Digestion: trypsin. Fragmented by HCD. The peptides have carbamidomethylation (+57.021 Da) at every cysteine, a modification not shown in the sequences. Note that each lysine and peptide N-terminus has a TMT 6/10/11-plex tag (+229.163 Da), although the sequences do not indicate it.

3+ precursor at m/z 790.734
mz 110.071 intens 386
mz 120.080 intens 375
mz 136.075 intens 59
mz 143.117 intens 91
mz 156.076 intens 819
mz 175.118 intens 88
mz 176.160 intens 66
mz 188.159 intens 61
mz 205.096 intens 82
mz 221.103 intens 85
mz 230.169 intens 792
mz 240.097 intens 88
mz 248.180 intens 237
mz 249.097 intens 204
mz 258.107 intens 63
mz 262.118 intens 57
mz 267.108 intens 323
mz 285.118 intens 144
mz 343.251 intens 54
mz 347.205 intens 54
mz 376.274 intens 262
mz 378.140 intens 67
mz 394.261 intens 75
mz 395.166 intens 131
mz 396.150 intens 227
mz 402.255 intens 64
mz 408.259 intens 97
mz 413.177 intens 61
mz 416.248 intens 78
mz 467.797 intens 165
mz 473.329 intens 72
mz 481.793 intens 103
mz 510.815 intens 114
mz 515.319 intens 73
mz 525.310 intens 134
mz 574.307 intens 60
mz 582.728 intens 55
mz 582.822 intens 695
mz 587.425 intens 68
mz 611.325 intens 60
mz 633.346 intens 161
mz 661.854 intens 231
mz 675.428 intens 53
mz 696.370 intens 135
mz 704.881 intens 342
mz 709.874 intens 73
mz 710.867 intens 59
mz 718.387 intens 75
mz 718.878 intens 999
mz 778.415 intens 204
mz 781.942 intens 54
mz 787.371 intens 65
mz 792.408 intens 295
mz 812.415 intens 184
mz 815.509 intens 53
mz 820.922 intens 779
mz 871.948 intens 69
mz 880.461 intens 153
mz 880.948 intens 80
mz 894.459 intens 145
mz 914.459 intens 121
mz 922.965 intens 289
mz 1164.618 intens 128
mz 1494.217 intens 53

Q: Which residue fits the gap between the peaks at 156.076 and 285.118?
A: The interval measures 129.042 and matches glutamate (E), residue mass 129.043.

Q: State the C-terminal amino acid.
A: Histidine (H)

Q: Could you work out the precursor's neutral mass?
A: Result 2369.180 Da; calc: (m/z − 1.00728) × 3.

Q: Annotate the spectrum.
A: y1 = 156.076 | y2 = 285.118 | y3 = 413.177 | y7 = 787.371 | b1 = 587.425 | b3 = 815.509 | b3 2+ = 408.259 | b4 2+ = 481.793 | b5 2+ = 525.310 | b6 2+ = 582.822 | b7 2+ = 633.346 | b8 2+ = 661.854 | b9 2+ = 718.878 | b10 2+ = 792.408 | b11 2+ = 820.922 | b12 2+ = 894.459 | b13 2+ = 922.965 | y2-H2O = 267.108 | y3-H2O = 395.166 | y3-NH3 = 396.150 | b6-NH3 2+ = 574.307 | b9-H2O 2+ = 709.874 | b11-NH3 2+ = 812.415 | b13-NH3 2+ = 914.459 | int FG = 205.096 | int QE-H2O = 240.097 | int QE = 258.107 | int NF = 262.118 | imm(H) = 110.071 | imm(F) = 120.080 | whole tag = 230.169

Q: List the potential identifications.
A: KNNFSDTGNFGFGIQEH
ID confidence: 99%
Competing matches: n/a

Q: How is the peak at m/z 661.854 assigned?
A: mz=661.854; ion=b8 2+; description=the first 8 residues (KNNFSDTG), charge 2+

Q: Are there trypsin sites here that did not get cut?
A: 1 found, after K1.

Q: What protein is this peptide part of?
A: Large ribosomal subunit protein uL5 (RPL11, P62913, Homo sapiens), residues 96 to 112.